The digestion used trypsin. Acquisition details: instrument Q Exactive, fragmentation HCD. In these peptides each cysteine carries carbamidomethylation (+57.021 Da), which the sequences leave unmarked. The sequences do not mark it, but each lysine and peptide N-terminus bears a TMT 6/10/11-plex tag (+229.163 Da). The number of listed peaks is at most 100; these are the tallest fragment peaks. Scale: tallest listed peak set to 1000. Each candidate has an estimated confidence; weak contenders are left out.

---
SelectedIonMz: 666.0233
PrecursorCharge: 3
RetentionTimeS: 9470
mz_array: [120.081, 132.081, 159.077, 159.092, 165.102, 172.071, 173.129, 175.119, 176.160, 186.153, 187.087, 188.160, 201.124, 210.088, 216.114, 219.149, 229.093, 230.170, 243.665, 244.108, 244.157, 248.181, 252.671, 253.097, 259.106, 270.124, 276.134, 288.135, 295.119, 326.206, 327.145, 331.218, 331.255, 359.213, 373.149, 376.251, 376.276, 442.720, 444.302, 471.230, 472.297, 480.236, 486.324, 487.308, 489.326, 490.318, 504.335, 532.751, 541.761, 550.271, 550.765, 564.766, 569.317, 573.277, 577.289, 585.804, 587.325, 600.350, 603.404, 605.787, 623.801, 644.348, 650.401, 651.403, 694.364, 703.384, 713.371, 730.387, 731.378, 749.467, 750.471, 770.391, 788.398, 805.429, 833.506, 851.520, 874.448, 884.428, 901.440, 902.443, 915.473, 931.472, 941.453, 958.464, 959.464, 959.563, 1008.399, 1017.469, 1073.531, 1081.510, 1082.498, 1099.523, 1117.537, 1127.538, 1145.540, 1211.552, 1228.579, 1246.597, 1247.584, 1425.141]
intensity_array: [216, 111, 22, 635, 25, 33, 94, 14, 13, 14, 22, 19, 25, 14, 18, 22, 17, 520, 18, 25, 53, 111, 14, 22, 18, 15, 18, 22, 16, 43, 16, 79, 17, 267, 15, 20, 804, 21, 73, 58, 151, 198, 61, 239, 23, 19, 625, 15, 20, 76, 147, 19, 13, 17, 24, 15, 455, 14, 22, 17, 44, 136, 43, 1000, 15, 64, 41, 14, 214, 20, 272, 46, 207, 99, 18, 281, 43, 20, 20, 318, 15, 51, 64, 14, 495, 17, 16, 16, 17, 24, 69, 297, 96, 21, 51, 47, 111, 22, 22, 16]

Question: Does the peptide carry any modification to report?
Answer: No.

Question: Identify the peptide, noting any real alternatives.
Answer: EIDGSGNGWTVFQK - 0.99

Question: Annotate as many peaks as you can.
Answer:
120.081  F immonium
159.092  W immonium
172.071  internal-GN
173.129  internal-TV-CO
201.124  internal-TV
216.114  internal-GW-CO
229.093  internal-GNG
230.170  tag ion
244.108  internal-GW
244.157  y2-NH3++
252.671  y2++
259.106  internal-SGN
270.124  internal-WT-H2O
276.134  internal-FQ
288.135  internal-WT
326.206  y3++
331.218  a1+
359.213  b1+
376.276  y1+
444.302  a2+
472.297  b2+
486.324  y2-H2O+
487.308  y2-NH3+
504.335  y2+
569.317  b3-H2O+
587.325  b3+
644.348  b4+
651.403  y3+
703.384  a5+
713.371  b5-H2O+
731.378  b5+
750.471  y4+
770.391  b6-H2O+
788.398  b6+
833.506  y5-H2O+
851.520  y5+
874.448  a7+
884.428  b7-H2O+
902.443  b7+
931.472  a8+
941.453  b8-H2O+
959.464  b8+
1127.538  b9-H2O+
1145.540  b9+
1228.579  b10-H2O+
1246.597  b10+

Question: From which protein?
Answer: Fibrinogen gamma chain (FGG, P02679), residues 209 to 222.